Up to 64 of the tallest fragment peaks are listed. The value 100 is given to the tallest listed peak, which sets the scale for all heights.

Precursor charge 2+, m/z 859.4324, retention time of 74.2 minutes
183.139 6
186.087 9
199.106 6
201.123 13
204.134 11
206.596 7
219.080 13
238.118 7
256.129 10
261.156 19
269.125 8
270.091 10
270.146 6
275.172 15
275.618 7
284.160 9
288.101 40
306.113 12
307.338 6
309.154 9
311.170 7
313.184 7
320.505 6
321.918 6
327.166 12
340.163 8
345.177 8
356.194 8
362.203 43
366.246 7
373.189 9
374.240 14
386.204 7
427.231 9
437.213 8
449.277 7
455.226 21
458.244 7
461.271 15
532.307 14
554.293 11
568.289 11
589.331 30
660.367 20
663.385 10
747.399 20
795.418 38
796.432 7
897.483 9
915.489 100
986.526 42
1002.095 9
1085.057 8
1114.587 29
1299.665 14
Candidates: {"MSSLGQGAAPASAGAVTGGK": "99%"}
Modified residues: none | Theoretical neutral mass: 1716.8465 Da | Precursor mass error: +2.2 ppm | Bond coverage: 14 of 19 | From protein: Cytochrome b6-f complex iron-sulfur subunit (petC, Q9F722) | Residues: 13-32 | Species: Chlorobaculum tepidum | Observed mass: 1716.850 Da
Peak assignments: internal GQ = 186.09, internal SL = 201.12, y(2) = 204.13, b(2) = 219.08, internal PAS-H2O = 238.12, internal PAS = 256.13, y(3) = 261.16, b(3)-H2O = 288.10, b(3) = 306.11, internal AAPA = 311.17, internal APAS = 327.17, y(4)-NH3 = 345.18, internal LGQG = 356.19, y(4) = 362.20, internal SLGQ = 386.20, internal PASAGA = 455.23, y(11)++ = 458.24, y(5) = 461.27, y(6) = 532.31, y(7) = 589.33, y(8) = 660.37, y(9) = 747.40, y(11)-H2O = 897.48, y(11) = 915.49, y(12) = 986.53, y(14) = 1114.59, y(16) = 1299.67

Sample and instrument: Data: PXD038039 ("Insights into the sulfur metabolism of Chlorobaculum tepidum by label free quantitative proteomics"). Origin (species): Chlorobaculum tepidum TLS. Conditions of this sample: material: whole cell lysate; time: 40 hours post incubation. Proteins were proteolysed with trypsin. The technique used to fragment the peptides was HCD.